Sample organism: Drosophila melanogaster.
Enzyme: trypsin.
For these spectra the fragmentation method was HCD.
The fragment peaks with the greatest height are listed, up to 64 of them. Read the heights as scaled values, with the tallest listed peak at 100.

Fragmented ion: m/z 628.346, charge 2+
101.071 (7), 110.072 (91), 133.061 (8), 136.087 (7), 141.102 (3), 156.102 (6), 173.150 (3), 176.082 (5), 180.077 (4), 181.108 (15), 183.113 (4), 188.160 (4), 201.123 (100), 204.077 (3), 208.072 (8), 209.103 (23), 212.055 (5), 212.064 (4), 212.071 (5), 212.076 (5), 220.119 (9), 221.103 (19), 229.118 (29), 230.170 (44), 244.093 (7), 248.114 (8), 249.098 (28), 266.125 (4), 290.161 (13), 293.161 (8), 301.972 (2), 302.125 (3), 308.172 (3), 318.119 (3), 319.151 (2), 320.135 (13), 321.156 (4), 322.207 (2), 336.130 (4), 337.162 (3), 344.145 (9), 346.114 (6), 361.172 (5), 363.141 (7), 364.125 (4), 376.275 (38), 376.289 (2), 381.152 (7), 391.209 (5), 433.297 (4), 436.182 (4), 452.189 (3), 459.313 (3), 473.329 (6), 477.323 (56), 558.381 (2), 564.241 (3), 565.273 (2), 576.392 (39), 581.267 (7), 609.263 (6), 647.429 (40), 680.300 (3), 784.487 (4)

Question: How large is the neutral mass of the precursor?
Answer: That works out to 1254.677 Da: (m/z − 1.00728) × 2.

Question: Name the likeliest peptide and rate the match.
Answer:
1. DIDQHAVTK[TMT6plex]	0.99

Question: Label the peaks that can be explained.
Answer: 101.071: imm. Q; 110.072: imm. H; 181.108: internal-HA-CO; 201.123: a2+; 209.103: internal-HA; 229.118: b2+; 230.170: intact tag; 244.093: internal-DQ; 266.125: internal-QH; 308.172: internal-HAV; 337.162: internal-QHA; 344.145: b3+; 376.275: y1+; 381.152: internal-DQH; 452.189: internal-DQHA; 459.313: y2-H2O+; 477.323: y2+; 558.381: y3-H2O+; 576.392: y3+; 581.267: a5+; 609.263: b5+; 647.429: y4+; 680.300: b6+; 784.487: y5+

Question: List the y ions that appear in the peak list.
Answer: y1, y2, y3, y4 and y5.

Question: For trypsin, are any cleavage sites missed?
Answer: Missed cleavages: none.

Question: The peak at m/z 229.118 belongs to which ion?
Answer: m/z 229.118 is assigned as b2+, that is, the first 2 residues (DI), charge 1+.